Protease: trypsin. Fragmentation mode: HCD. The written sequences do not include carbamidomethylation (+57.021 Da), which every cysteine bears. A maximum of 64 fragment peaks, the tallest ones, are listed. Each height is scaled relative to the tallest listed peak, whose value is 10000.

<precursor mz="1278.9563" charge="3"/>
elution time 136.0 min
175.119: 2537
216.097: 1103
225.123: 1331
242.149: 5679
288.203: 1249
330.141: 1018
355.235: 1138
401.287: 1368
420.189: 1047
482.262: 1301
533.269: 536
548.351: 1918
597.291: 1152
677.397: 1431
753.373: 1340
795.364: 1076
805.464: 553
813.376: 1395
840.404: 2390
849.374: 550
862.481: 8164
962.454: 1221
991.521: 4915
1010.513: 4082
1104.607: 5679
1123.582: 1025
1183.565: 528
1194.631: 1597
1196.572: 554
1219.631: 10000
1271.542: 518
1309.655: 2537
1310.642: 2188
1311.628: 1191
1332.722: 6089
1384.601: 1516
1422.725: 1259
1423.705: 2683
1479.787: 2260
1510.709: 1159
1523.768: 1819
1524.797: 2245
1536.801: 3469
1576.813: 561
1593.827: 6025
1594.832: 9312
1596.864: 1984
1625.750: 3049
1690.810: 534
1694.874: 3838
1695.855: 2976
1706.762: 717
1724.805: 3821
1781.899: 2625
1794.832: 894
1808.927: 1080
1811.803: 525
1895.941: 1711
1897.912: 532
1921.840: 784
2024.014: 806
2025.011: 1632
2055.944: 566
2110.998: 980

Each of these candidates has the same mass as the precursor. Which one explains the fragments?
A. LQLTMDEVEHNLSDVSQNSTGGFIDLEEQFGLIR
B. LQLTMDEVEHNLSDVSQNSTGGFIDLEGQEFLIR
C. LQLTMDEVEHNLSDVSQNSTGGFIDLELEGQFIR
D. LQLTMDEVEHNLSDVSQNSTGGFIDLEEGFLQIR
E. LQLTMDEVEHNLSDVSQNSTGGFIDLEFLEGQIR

Selected: B, LQLTMDEVEHNLSDVSQNSTGGFIDLEGQEFLIR. The b and y ions that match come to 23 for A, 26 for B, 22 for C, 22 for D and 22 for E.

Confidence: very high
Interpreted peaks:
175.119: y1
216.097: int SQ
225.123: b2-NH3
242.149: b2
288.203: y2
330.141: int SQN
355.235: b3
401.287: y3
548.351: y4
677.397: y5
805.464: y6
813.376: b14 2+
862.481: y7
991.521: y8
1104.607: y9
1196.572: b10
1219.631: y10
1311.628: y24-NH3 2+
1332.722: y11
1423.705: b12
1479.787: y12
1510.709: b13
1536.801: y13
1576.813: y14-NH3
1593.827: y14
1594.832: y14 M+1
1625.750: b14
1694.874: y15
1724.805: b15
1781.899: y16
1794.832: b16-NH3
1895.941: y17
2024.014: y18
2025.011: y18 M+1